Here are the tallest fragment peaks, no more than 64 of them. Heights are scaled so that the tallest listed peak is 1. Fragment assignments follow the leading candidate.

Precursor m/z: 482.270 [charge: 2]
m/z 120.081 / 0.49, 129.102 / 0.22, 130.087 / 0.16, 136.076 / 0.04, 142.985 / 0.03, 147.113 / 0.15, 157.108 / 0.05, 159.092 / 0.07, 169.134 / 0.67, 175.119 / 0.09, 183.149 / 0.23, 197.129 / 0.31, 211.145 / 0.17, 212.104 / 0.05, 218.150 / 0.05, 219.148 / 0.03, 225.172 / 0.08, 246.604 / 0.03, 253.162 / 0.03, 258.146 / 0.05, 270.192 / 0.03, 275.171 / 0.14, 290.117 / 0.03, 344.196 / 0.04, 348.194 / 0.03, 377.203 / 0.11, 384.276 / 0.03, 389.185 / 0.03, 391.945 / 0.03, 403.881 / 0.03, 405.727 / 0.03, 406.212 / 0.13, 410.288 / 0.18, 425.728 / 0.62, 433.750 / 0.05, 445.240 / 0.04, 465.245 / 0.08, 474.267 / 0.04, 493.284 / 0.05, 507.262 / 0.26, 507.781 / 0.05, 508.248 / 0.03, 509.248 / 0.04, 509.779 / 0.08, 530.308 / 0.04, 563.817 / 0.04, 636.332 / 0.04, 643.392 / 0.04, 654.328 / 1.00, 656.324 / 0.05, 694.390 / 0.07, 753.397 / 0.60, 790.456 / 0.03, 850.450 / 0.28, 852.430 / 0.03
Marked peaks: y1 +K (147.113); y2 +A (218.150); y3 +G (275.171); y4 +M (406.212); y5 +T (507.262); y6 +F (654.328); y7 +V (753.397); y7²⁺ (377.203); y8 +P (850.450); y8²⁺ (425.728); b2 +LP (211.145); y1-H2O (129.102); y1-NH3 (130.087); y3-NH3 (258.146); y4-NH3 (389.185); a2 (183.149); internal PV-CO (169.134); internal PV (197.129); internal TMG (290.117); internal PVF (344.196); internal VFT (348.194); F immonium (120.081)
Proposed peptide: LPVFTMGAK, 99%
Modified residues: none | Theoretical neutral mass: 962.5259 Da | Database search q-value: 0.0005 | Precursor neutral mass: 962.525 Da | Order taken from the database: none

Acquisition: Digestion enzyme: trypsin. The mass spectrometer was Q Exactive HF.